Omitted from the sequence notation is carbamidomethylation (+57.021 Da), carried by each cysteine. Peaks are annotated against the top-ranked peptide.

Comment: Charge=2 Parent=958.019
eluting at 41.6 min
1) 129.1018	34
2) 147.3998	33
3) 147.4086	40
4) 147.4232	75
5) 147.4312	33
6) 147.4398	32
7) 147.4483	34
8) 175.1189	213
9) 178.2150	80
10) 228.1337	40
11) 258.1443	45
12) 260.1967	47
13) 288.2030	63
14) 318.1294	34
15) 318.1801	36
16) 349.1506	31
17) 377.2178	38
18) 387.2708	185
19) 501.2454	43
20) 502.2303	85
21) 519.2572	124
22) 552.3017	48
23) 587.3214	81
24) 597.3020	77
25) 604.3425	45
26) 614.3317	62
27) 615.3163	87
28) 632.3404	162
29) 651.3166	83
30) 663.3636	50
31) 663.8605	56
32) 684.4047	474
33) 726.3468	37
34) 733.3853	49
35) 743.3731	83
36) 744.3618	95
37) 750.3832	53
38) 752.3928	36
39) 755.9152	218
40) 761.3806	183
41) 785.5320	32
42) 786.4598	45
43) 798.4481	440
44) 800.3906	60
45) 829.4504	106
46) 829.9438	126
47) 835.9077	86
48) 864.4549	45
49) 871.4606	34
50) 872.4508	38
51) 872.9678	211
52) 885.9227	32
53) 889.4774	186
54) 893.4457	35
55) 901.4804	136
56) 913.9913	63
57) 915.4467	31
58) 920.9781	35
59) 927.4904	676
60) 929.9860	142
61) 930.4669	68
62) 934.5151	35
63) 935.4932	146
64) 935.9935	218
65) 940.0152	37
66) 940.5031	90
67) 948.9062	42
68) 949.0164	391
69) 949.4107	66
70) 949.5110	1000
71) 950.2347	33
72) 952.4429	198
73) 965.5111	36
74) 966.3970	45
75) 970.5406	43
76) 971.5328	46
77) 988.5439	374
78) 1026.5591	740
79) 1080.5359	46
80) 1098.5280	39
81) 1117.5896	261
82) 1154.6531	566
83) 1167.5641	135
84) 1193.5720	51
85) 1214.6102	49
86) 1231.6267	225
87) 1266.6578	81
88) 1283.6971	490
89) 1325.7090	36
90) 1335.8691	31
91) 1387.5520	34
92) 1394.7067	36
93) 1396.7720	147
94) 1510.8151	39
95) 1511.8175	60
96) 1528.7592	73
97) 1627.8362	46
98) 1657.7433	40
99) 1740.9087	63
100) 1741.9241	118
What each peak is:
175.12 y1
288.20 y2
387.27 y3
684.40 y6
798.45 y7
927.49 y8
1026.56 y9
1154.65 y10
1283.70 y11
1396.77 y12
1510.82 y13
755.92 y13(2+)
829.45 y14(2+)
872.97 y15(2+)
901.48 y16(2+)
258.14 b3
519.26 b5
632.34 b6
761.38 b7
889.48 b8
988.54 b9
1117.59 b10
1231.63 b11
1528.76 b14
1627.84 b15
1740.91 b16
1266.66 y11-NH3
864.45 y15-NH3(2+)
501.25 b5-H2O
502.23 b5-NH3
614.33 b6-H2O
615.32 b6-NH3
743.37 b7-H2O
744.36 b7-NH3
871.46 b8-H2O
872.45 b8-NH3
970.54 b9-H2O
1214.61 b11-NH3
604.34 a6
733.39 a7
949.02 p-H2O(2+)
949.51 p-NH3(2+)
228.13 int. NL
349.15 int. SFN
1511.82 y13+i
1741.92 b16+i
Best hit: LGSFNLEKVENPAEVIR
Match confidence: almost certain, 99%
Could also be: nothing close
Chemical formula: C85H139N23O27 | Monoisotopic mass: 1914.0211 Da | Share of listed intensity explained: 73% | Bonds covered: 14 of 16 | Observed mass: 1914.023 Da

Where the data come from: Recorded for this sample: run type: standard. MS2 fragmentation method: HCD. Source: synthetic peptides.